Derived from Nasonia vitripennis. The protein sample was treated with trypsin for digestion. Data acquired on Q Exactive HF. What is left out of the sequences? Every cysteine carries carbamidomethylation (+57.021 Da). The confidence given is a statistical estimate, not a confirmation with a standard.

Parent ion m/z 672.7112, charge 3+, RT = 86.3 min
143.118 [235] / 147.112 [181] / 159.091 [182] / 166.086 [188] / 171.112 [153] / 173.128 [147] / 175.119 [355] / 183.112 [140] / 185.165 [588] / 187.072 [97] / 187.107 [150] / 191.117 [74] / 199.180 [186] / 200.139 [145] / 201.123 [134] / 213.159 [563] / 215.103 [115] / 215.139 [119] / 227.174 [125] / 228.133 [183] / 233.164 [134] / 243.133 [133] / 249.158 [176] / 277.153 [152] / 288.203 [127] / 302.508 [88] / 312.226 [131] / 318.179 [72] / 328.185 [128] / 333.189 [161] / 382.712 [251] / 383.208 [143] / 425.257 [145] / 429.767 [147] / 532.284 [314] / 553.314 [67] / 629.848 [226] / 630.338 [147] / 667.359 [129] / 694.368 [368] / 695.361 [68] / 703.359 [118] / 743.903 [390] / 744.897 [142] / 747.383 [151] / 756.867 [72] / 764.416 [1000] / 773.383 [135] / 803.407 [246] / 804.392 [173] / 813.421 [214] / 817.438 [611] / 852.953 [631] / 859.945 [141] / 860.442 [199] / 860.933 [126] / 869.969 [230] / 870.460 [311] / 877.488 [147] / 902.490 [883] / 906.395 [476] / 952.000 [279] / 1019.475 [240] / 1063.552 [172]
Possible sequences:
1. LVVAFVEAAEEGLRPFIR - confident, 99%
Mods: none; Molecular formula: C94H150N24O25; Precursor error: -4.3 ppm; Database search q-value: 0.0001; Measured neutral mass: 2015.112 Da; Order not shown by the fragments: L1-V2, A8-E11, G12-F16
Fragment annotation: 175.119: y1; 185.165: a2; 213.159: b2; 288.203: y2; 312.226: b3; 318.179: internal VAF; 429.767: y7^2+; 629.848: y11^2+; 694.368: y12^2+; 743.903: y13^2+; 817.438: y14^2+; 852.953: y15^2+; 902.490: y16^2+